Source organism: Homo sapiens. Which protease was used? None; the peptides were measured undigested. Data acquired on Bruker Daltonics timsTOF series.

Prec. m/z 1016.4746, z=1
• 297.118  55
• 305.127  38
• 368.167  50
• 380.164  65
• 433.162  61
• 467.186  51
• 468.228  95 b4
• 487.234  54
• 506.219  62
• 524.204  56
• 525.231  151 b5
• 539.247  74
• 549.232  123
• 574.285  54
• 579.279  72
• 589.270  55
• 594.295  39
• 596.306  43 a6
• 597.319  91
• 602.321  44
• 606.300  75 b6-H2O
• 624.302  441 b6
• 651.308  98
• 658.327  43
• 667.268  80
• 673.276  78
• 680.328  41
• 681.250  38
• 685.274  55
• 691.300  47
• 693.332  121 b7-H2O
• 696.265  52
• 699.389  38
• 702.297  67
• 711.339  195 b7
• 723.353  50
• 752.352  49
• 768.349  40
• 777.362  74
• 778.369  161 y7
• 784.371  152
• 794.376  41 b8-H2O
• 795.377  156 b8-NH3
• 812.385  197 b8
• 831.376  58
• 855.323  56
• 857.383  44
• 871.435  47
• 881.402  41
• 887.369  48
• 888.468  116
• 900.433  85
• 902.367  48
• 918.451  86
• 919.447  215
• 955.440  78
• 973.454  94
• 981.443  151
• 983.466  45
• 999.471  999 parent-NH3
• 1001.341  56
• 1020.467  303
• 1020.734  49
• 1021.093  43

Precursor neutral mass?
1015.467 Da, where the mass equals 1 times (m/z − 1.00728).

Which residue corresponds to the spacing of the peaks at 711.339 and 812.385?
The match is threonine (T): gap 101.046, residue mass 101.048.

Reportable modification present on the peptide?
No, there is none to report.

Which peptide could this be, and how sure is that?
1. HTQTGVSTW - near certain

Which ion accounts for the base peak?
m/z 999.471: parent-NH3, the whole peptide after loss of ammonia.

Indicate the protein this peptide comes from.
E3 ubiquitin-protein ligase SMURF1 (SMURF1, Q9HCE7), residues 254 to 262 (other genes whose proteins hold it: 1).

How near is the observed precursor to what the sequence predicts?
Theoretical m/z = 1016.4796, thus error = -4.9 ppm.

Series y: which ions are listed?
y7.